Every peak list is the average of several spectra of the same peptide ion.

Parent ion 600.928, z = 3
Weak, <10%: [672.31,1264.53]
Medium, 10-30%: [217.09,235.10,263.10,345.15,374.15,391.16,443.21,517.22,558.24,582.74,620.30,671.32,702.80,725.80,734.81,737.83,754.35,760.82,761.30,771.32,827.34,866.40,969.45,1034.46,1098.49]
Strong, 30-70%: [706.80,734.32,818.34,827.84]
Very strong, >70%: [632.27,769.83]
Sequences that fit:
- FDAGFTESQM(ox)LDHMR	very high, 99%
Formula: C76H113N21O26S2 | Theoretical neutral mass: 1799.7607 Da | Intensity explained: 71%
Assigned peaks: 632.27 -> y10^2, 769.83 -> y13^2, 734.32 -> y12^2, 827.84 -> y14^2 13C, 263.10 -> b2, 760.82 -> y13-H2O^2, 827.34 -> y14^2, 737.83 -> y13-CH4SO^2, 558.24 -> y4, 754.35 -> y6-CH4SO, 671.32 -> y5, 1098.49 -> y9-CH4SO, 443.21 -> y3, 391.16 -> b4, 517.22 -> y8^2, 725.80 -> y12-NH3^2, 969.45 -> y8-CH4SO, 235.10 -> a2, 672.31 -> y5 13C

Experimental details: Species: Zea mays. The fragmentation method was CID.